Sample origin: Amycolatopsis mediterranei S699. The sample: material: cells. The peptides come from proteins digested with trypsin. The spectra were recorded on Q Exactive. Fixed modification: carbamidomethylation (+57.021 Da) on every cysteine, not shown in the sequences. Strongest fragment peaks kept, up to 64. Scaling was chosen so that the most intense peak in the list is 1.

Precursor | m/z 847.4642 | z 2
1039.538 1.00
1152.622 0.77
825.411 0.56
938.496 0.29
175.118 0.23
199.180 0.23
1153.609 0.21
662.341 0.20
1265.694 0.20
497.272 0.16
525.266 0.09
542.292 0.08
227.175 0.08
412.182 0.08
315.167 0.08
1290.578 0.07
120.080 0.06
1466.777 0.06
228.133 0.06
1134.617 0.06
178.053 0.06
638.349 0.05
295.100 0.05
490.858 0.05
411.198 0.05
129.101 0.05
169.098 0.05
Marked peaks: y1 at 175.118, internal LL-CO at 199.180, internal LL at 227.175, b3 at 228.133, b4 at 315.167, b5-H2O at 411.198, b5-NH3 at 412.182, b6-NH3 at 525.266, b6 at 542.292, b7-NH3 at 638.349, y6 at 662.341, y7 at 825.411, y8 at 938.496, y9 at 1039.538, y10-H2O at 1134.617, y10 at 1152.622, y11 at 1265.694, y13 at 1466.777
Likeliest peptide: AGVSNLLTIYSALTDR (secure, 99%)
Molecular formula: C74H124N20O25
Monoisotopic mass: 1692.9046 Da
Precursor mass error: +5.4 ppm
Intensity explained: 85%
Bonds covered: 9 of 15
Observed mass: 1692.914 Da
Residues whose order the peaks leave open: A1-V3, S11-D15